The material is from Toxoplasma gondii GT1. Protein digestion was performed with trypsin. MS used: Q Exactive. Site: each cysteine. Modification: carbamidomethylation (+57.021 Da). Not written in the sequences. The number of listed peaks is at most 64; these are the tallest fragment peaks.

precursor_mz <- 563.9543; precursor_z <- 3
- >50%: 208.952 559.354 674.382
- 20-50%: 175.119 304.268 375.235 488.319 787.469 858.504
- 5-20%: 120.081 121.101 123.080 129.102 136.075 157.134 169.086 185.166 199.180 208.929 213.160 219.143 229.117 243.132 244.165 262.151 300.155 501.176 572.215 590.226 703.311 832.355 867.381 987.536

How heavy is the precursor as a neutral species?
That works out to 1688.841 Da: (m/z − 1.00728) × 3.

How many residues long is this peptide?
Its length is 16 residues.

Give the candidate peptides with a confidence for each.
EACSAALEALDALLSR [very strong, 99%]

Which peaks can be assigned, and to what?
175.119 = y1, 262.151 = y2, 375.235 = y3, 488.319 = y4, 559.354 = y5, 674.382 = y6, 787.469 = y7, 858.504 = y8, 987.536 = y9, 590.226 = b6, 703.311 = b7, 832.355 = b8, 501.176 = b5-H2O, 572.215 = b6-H2O, 229.117 = internal LD, 243.132 = internal LE, 300.155 = internal ALD

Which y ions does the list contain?
y1, y2, y3, y4, y5, y6, y7, y8 and y9.